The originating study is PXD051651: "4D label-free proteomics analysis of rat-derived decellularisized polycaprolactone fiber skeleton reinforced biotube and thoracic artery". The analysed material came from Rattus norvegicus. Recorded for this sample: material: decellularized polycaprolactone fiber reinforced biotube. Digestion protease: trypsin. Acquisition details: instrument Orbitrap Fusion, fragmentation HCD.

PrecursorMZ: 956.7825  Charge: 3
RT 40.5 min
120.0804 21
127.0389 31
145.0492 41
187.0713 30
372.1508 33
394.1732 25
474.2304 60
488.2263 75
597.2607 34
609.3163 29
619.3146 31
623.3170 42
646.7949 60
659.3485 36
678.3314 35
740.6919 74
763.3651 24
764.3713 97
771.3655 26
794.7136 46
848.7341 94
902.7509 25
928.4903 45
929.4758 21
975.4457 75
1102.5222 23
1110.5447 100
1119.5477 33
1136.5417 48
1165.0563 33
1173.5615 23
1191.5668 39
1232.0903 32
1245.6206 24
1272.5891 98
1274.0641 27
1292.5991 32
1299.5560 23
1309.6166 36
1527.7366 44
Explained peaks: no assignments
Top candidate: unidentified